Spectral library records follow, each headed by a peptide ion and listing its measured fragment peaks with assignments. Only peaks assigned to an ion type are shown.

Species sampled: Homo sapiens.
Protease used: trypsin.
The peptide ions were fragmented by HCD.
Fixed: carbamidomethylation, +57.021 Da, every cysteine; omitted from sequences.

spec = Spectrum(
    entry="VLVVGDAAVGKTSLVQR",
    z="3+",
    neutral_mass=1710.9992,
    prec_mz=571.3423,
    mzs=[175.120, 185.166, 213.161, 303.180, 312.230, 602.364, 651.367, 700.903, 701.401, 703.415, 750.435, 831.512, 888.530, 1058.642],
    intensities=[27, 100, 93, 4, 26, 5, 16, 10, 13, 14, 28, 4, 22, 4],
    label=["y1", "a2", "b2", "y2", "b3", "y5", "y13(2+)", "y14(2+)", "y14(2+) iso1", "y6", "y15(2+)", "y7", "y8", "y10"]
)
Match probability: 0.99

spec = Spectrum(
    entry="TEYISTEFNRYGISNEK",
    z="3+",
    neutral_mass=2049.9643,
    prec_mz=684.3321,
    mzs=[102.056, 120.081, 129.103, 130.086, 136.076, 147.113, 201.123, 203.103, 213.086, 231.097, 244.092, 249.160, 258.144, 276.155, 277.154, 390.198, 394.161, 477.232, 647.333, 678.830, 729.358, 763.861, 764.359, 772.870, 820.901, 829.414, 901.930, 910.944, 1227.603],
    intensities=[6, 9, 15, 7, 36, 13, 4, 52, 3, 62, 8, 24, 6, 7, 8, 3, 20, 11, 3, 7, 11, 7, 7, 100, 4, 44, 3, 74, 7],
    label=["imm E", "imm F", "y1-H2O", "y1-NH3", "imm Y", "y1", "IS internal", "a2", "b2-H2O", "b2", "NE internal", "YI-CO internal", "y2-H2O", "y2", "YI internal", "y3", "b3", "y4", "y6", "y11(2+)", "y12(2+)", "y13-H2O(2+)", "y13-NH3(2+)", "y13(2+)", "y14-NH3(2+)", "y14(2+)", "y15-H2O(2+)", "y15(2+)", "y10"]
)
Match probability: 0.99

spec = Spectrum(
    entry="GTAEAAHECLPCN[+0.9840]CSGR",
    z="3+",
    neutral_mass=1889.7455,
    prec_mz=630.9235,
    mzs=[102.055, 110.072, 131.082, 133.043, 141.066, 159.077, 175.119, 201.087, 212.103, 341.146, 373.118, 426.160, 455.178, 464.186, 479.203, 482.702, 594.231, 695.768, 731.288, 754.262, 766.807, 822.321, 831.328, 851.315, 866.846, 927.364, 964.397, 1012.455, 1022.433, 1040.448, 1124.432, 1253.476],
    intensities=[4, 9, 14, 3, 7, 12, 3, 3, 12, 4, 3, 68, 5, 3, 11, 3, 21, 7, 6, 22, 12, 6, 9, 100, 30, 24, 5, 6, 3, 24, 6, 6],
    label=["imm E", "imm H", "a2", "imm C(cam)", "b2-H2O", "b2", "y1", "AE internal", "b3-H2O", "b4-H2O", "PCN[+0.9840] internal", "y7(2+)", "b9-H2O(2+)", "b9(2+)", "y4", "y8(2+)", "y5", "y11(2+)", "y12(2+)", "y6", "y13(2+)", "y14-H2O(2+)", "y14(2+)", "y7", "y15(2+)", "b9", "y8", "a10", "b10-H2O", "b10", "y9", "y10"]
)
Match probability: 0.99